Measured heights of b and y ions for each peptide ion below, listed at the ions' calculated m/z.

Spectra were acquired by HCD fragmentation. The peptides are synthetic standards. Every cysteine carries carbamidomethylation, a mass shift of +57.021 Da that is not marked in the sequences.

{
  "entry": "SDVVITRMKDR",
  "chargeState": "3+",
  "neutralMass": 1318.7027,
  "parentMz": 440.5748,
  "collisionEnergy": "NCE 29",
  "peaks": [[616.8427, 25, "y10²⁺"], [559.3292, 85, "y9²⁺"], [549.2814, 2, "y4"], [509.7950, 100, "y8²⁺"], [460.2607, 65, "y7²⁺"], [451.7419, 3, "b8²⁺"], [403.7187, 8, "y6²⁺"], [401.2031, 1, "b4"], [302.1347, 12, "b3"], [203.0663, 21, "b2"], [175.1190, 25, "y1"]]
}

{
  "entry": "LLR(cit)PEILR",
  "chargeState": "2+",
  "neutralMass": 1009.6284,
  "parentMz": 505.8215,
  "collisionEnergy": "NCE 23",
  "peaks": [[784.4676, 11, "y6"], [627.3824, 100, "y5"], [530.3297, 1, "y4"], [449.2794, 4, "y7²⁺"], [401.2871, 1, "y3"], [392.7374, 23, "y6²⁺"], [384.2605, 13, "b3"], [314.1949, 9, "y5²⁺"], [288.2030, 1, "y2"], [227.1754, 34, "b2"], [175.1190, 1, "y1"]]
}

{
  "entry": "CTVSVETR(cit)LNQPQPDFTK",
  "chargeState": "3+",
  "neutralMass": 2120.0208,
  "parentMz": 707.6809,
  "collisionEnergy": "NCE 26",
  "peaks": [[1187.6055, 3, "y10"], [1074.5215, 20, "y9"], [960.4785, 7, "y8"], [934.4299, 8, "b8"], [832.4199, 100, "y7"], [676.2971, 10, "b6"], [645.3113, 8, "b11²⁺"], [607.3086, 42, "y5"], [594.3064, 7, "y10²⁺"], [547.2545, 3, "b5"], [537.7643, 3, "y9²⁺"], [524.2606, 2, "b9²⁺"], [480.7429, 3, "y8²⁺"], [448.1860, 3, "b4"], [416.7136, 31, "y7²⁺"], [395.2289, 4, "y3"], [361.1540, 7, "b3"], [262.0856, 16, "b2"], [248.1605, 10, "y2"], [147.1128, 4, "y1"]]
}

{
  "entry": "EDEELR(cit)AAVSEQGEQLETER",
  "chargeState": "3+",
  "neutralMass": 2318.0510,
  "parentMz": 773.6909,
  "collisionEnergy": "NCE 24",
  "peaks": [[1305.5917, 13, "y11"], [1218.5597, 4, "y10"], [1089.5171, 18, "y9"], [1014.4738, 17, "b9"], [961.4585, 46, "y8"], [915.4054, 15, "b8"], [904.4371, 7, "y7"], [844.3683, 12, "b7"], [775.3945, 21, "y6"], [773.8708, 100, "y14²⁺"], [738.3522, 15, "y13²⁺"], [708.3179, 3, "b13²⁺"], [702.8337, 13, "y12²⁺"], [653.2995, 24, "y11²⁺"], [647.3359, 26, "y5"], [616.2460, 19, "b5"], [609.7835, 6, "y10²⁺"], [545.2622, 15, "y9²⁺"], [534.2518, 32, "y4"], [507.7405, 6, "b9²⁺"], [503.1620, 4, "b4"], [481.2329, 2, "y8²⁺"], [458.2064, 4, "b8²⁺"], [405.2092, 26, "y3"], [388.2009, 2, "y6²⁺"], [374.1194, 4, "b3"], [304.1616, 3, "y2"], [245.0768, 4, "b2"], [175.1190, 9, "y1"]]
}

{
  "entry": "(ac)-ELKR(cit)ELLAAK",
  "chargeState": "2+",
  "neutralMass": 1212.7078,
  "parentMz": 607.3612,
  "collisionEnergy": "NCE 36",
  "peaks": [[929.5778, 15, "y8"], [925.5353, 7, "b7"], [812.4512, 16, "b6"], [801.4829, 32, "y7"], [699.3672, 23, "b5"], [644.3978, 96, "y6"], [521.8346, 14, "y9²⁺"], [515.3552, 34, "y5"], [465.2926, 20, "y8²⁺"], [413.2395, 7, "b3"], [406.7292, 6, "b6²⁺"], [402.2711, 33, "y4"], [350.1872, 3, "b5²⁺"], [289.1870, 77, "y3"], [285.1445, 12, "b2"], [218.1499, 100, "y2"], [147.1128, 99, "y1"]]
}

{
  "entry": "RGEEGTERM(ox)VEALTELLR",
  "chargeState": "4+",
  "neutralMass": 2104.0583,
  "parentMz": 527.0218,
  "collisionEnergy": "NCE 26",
  "peaks": [[852.8965, 4, "b15²⁺"], [815.4985, 7, "y7"], [788.3752, 5, "b14²⁺"], [744.4614, 7, "y6"], [737.8514, 46, "b13²⁺"], [681.3093, 100, "b12²⁺"], [645.7908, 37, "b11²⁺"], [631.3774, 61, "y5"], [581.2695, 17, "b10²⁺"], [531.7353, 7, "b9²⁺"], [530.3297, 32, "y4"], [525.9193, 9, "b14³⁺"], [458.2176, 3, "b8²⁺"], [454.5420, 3, "b12³⁺"], [430.8629, 6, "b11³⁺"], [401.2871, 21, "y3"], [372.7343, 4, "y6²⁺"], [316.1923, 13, "y5²⁺"], [288.2030, 8, "y2"], [175.1190, 4, "y1"]]
}

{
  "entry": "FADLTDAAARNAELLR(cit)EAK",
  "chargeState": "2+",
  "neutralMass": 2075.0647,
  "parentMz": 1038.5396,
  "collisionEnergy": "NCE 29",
  "peaks": [[1572.8016, 25, "b15"], [1459.7175, 27, "b14"], [1346.6335, 35, "b13"], [1217.5909, 6, "b12"], [1146.5538, 5, "b11"], [1032.5109, 5, "b10"], [929.4869, 4, "y17²⁺"], [871.9734, 23, "y16²⁺"], [786.9045, 11, "b15²⁺"], [734.3356, 4, "b7"], [707.3940, 31, "y13²⁺"], [673.8204, 25, "b13²⁺"], [663.2985, 11, "b6"], [617.3617, 5, "y5"], [504.2776, 18, "y4"], [447.2238, 5, "b4"], [347.1925, 100, "y3"], [334.1397, 32, "b3"], [219.1128, 4, "b2"], [218.1499, 49, "y2"], [147.1128, 18, "y1"]]
}

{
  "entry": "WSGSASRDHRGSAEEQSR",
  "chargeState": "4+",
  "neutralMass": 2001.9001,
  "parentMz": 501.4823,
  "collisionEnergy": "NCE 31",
  "peaks": [[863.3854, 2, "y8"], [610.2701, 2, "b17³⁺"], [606.2809, 100, "y17³⁺"], [578.7763, 75, "y10²⁺"], [577.2702, 39, "y16³⁺"], [570.7683, 2, "b10²⁺"], [558.2631, 7, "y15³⁺"], [519.2521, 3, "y4"], [492.7177, 7, "b9²⁺"], [390.2096, 3, "y3"], [274.1186, 2, "b2"], [262.1510, 2, "y2"], [175.1190, 3, "y1"]]
}

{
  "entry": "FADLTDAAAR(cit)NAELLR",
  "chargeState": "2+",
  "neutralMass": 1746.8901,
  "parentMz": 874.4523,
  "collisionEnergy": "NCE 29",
  "peaks": [[1529.7919, 3, "y14"], [1414.7649, 5, "y13"], [1301.6808, 51, "y12"], [1200.6332, 48, "y11"], [1085.6062, 37, "y10"], [1014.5691, 60, "y9"], [943.5320, 69, "y8"], [876.4098, 8, "b9"], [872.4948, 31, "y7"], [805.3727, 13, "b8"], [734.3356, 14, "b7"], [715.4097, 55, "y6"], [663.2985, 13, "b6"], [601.3668, 13, "y5"], [574.2725, 1, "b11²⁺"], [548.2715, 14, "b5"], [530.3297, 13, "y4"], [447.2238, 12, "b4"], [401.2871, 16, "y3"], [334.1397, 100, "b3"], [288.2030, 13, "y2"], [219.1128, 17, "b2"], [175.1190, 18, "y1"]]
}

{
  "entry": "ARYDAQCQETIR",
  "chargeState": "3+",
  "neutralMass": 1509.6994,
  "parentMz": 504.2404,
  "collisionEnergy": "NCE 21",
  "peaks": [[993.4207, 4, "b8"], [865.3621, 16, "b7"], [806.3825, 87, "y6"], [705.3315, 96, "b6"], [646.3519, 90, "y5"], [642.2879, 1, "y10²⁺"], [612.2591, 5, "b10²⁺"], [577.2729, 72, "b5"], [561.7353, 17, "b9²⁺"], [518.2933, 100, "y4"], [506.2358, 22, "b4"], [503.2427, 3, "y8²⁺"], [497.2140, 17, "b8²⁺"], [467.7242, 13, "y7²⁺"], [433.1847, 55, "b7²⁺"], [403.6949, 57, "y6²⁺"], [391.2088, 1, "b3"], [389.2507, 49, "y3"], [353.1694, 75, "b6²⁺"], [323.6796, 11, "y5²⁺"], [289.1401, 15, "b5²⁺"], [288.2030, 11, "y2"], [259.6503, 1, "y4²⁺"], [228.1455, 4, "b2"], [175.1190, 15, "y1"]]
}

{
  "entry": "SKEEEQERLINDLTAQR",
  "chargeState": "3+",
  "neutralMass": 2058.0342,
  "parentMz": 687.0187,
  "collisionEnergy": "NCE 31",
  "peaks": [[1043.5844, 1, "y9"], [930.5003, 2, "y8"], [922.4609, 100, "y15²⁺"], [857.9396, 40, "y14²⁺"], [817.4163, 11, "y7"], [793.4183, 18, "y13²⁺"], [792.8969, 1, "b13²⁺"], [736.3548, 7, "b12²⁺"], [728.8970, 13, "y12²⁺"], [703.3734, 5, "y6"], [678.8413, 3, "b11²⁺"], [664.8677, 5, "y11²⁺"], [621.8199, 5, "b10²⁺"], [603.2620, 2, "b5"], [600.3464, 6, "y10²⁺"], [588.3464, 12, "y5"], [565.2778, 5, "b9²⁺"], [508.7358, 3, "b8²⁺"], [475.2623, 6, "y4"], [474.2195, 3, "b4"], [374.2146, 2, "y3"], [345.1768, 9, "b3"], [216.1343, 23, "b2"], [175.1190, 4, "y1"]]
}

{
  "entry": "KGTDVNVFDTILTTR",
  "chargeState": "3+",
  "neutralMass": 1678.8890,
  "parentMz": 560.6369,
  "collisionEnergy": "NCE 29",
  "peaks": [[1190.6052, 5, "b11"], [1077.5211, 20, "b10"], [976.4734, 16, "b9"], [966.5255, 15, "y8"], [861.4465, 9, "b8"], [819.4570, 43, "y7"], [714.3781, 57, "b7"], [704.4301, 22, "y6"], [615.3097, 36, "b6"], [603.3824, 21, "y5"], [539.2642, 12, "b10²⁺"], [501.2667, 9, "b5"], [490.2984, 100, "y4"], [488.7404, 2, "b9²⁺"], [431.2269, 3, "b8²⁺"], [402.1983, 4, "b4"], [377.2143, 34, "y3"], [357.6927, 5, "b7²⁺"], [308.1585, 4, "b6²⁺"], [302.1949, 2, "y5²⁺"], [276.1666, 5, "y2"], [245.6528, 2, "y4²⁺"], [186.1237, 1, "b2"], [175.1190, 4, "y1"]]
}

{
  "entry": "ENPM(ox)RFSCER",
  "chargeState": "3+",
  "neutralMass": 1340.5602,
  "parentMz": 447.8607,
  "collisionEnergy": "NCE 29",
  "peaks": [[698.2927, 7, "y5"], [606.7661, 2, "y9²⁺"], [551.2242, 11, "y4"], [549.7446, 100, "y8²⁺"], [501.2182, 14, "y7²⁺"], [464.1922, 8, "y3"], [427.7005, 18, "y6²⁺"], [304.1616, 2, "y2"], [244.0928, 6, "b2"], [175.1190, 8, "y1"]]
}